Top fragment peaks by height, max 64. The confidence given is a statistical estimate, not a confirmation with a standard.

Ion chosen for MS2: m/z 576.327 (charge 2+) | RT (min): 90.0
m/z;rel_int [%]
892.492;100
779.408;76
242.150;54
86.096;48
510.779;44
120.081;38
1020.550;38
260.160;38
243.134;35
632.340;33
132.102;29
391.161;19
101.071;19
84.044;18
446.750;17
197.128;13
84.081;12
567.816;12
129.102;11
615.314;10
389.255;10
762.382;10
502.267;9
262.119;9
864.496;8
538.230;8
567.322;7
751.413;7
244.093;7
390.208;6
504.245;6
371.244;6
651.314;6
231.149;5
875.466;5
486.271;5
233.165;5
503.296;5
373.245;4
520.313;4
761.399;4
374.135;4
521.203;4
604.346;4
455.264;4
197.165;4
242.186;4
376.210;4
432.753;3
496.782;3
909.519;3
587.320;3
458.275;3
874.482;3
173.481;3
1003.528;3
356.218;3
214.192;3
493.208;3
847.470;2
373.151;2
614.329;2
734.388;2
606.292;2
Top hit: KLFNEFIQL (near certain)
PTMs: none
Calculated mass: 1150.6386 Da
Matched intensity: 90%
Backbone bonds with an ion: 7 of 8
Protein: WD repeat-containing protein 3 (WDR3, Q9UNX4)
Organism: Homo sapiens
Residues whose order the peaks leave open: K1-L2
Fragment assignments:
892.492 b7
779.408 b6
242.150 y2-H2O
86.096 immonium L/I
510.779 b8++
120.081 immonium F
1020.550 b8
260.160 y2
243.134 y2-NH3
632.340 b5
132.102 y1
391.161 int FNE
101.071 immonium Q
84.044 immonium E-H2O
446.750 b7++
84.081 immonium K-NH3
567.816 prec-NH3++
615.314 b5-NH3
389.255 b3
762.382 b6-NH3
502.267 b8-NH3++
262.119 int FN
864.496 a7
538.230 int FNEF
567.322 prec-H2O++
751.413 a6
244.093 int NE
390.208 b6++
504.245 int LFNE
371.244 b3-H2O
875.466 b7-NH3
486.271 b4-NH3
503.296 b4
373.245 y3
520.313 y4
761.399 b6-H2O
604.346 a5
242.186 b2
874.482 b7-H2O
1003.528 b8-NH3
356.218 y3-NH3
214.192 a2
373.151 int FNE-H2O
614.329 b5-H2O

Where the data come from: The sample was prepared from Homo sapiens. Conditions of this sample: run type: fraction series; strain: SK-N-MC expressing HLA-A*02:01; material: cells; health: Ewing sarcoma; treatment: interferon gamma; dose: 100 IU/mL; time: 24 h; extract: HLA class I peptides (bb7.2 immunoprecipitation); fraction: 6. Which protease was used? None; the peptides were measured undigested. The mass spectrometer used was Orbitrap Fusion, with HCD as the fragmentation method.